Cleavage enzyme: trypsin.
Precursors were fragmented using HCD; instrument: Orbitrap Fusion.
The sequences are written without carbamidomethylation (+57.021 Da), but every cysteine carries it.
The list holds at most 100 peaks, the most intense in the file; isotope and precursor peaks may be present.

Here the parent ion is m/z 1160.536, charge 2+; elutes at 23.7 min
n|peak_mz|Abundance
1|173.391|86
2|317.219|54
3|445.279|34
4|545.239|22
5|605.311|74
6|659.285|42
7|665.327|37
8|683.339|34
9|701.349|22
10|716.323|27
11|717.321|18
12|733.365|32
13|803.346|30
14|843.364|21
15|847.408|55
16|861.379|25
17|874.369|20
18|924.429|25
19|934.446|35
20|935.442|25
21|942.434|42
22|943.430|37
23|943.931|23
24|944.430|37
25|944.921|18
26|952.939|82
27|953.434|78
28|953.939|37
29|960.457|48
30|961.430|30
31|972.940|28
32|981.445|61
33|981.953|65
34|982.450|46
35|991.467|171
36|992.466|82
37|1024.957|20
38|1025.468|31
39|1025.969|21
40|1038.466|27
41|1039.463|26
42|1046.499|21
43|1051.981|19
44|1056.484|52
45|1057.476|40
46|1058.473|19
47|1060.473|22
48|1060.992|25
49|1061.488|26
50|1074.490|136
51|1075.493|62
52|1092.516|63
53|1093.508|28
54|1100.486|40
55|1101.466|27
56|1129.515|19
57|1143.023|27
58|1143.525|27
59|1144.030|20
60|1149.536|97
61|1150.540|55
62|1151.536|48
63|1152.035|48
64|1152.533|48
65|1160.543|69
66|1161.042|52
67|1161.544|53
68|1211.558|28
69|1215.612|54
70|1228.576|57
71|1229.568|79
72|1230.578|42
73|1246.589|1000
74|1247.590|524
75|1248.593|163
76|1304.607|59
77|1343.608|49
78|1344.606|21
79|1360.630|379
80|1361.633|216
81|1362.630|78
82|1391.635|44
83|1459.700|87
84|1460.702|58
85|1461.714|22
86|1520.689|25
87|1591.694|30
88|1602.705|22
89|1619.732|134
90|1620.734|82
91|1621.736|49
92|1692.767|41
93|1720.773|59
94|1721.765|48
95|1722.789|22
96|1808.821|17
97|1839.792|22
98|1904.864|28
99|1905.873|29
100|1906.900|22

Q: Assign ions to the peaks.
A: 317.219 (y3), 445.279 (y5), 605.311 (y6), 733.365 (y7), 847.408 (y8), 934.446 (y9), 991.467 (y10), 1092.516 (y11), 1149.536 (y12), 1246.589 (y13), 1360.630 (y14), 1459.700 (y15), 1619.732 (y16), 1720.773 (y17), 1904.864 (y19), 952.939 (y19++), 981.445 (y20++), 1024.957 (y21++), 1060.473 (y22++), 701.349 (b8), 861.379 (b9), 960.457 (b10), 1074.490 (b11), 1228.576 (b13), 1229.568 (y13-NH3), 1343.608 (y14-NH3), 1602.705 (y16-NH3), 944.430 (y19-NH3++), 972.940 (y20-NH3++), 683.339 (b8-H2O), 843.364 (b9-H2O), 942.434 (b10-H2O), 1056.484 (b11-H2O), 1046.499 (a11), 1160.543 (p++), 545.239 (int PSTCV), 659.285 (int PSTCVN), 935.442 (y9 iso1), 943.430 (b10-H2O iso1), 953.434 (y19++ iso1), 953.939 (y19++ iso2), 981.953 (y20++ iso1), 982.450 (y20++ iso2), 992.466 (y10 iso1), 1025.468 (y21++ iso1), 1025.969 (y21++ iso2), 1075.493 (b11 iso1), 1150.540 (y12 iso1), 1151.536 (y12 iso2), 1152.533 (y12 iso3), 1161.042 (p++ iso1), 1161.544 (p++ iso2), 1230.578 (y13-NH3 iso1), 1247.590 (y13 iso1), 1248.593 (y13 iso2), 1344.606 (y14-NH3 iso1), 1361.633 (y14 iso1), 1362.630 (y14 iso2), 1460.702 (y15 iso1), 1461.714 (y15 iso2), 1620.734 (y16 iso1), 1621.736 (y16 iso2), 1721.765 (y17 iso1), 1905.873 (y19 iso1)

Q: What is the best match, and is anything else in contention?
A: LSASGPSTCVNPGTGSNQCGAGIK
P(correct): 0.99
Not ruled out: n/a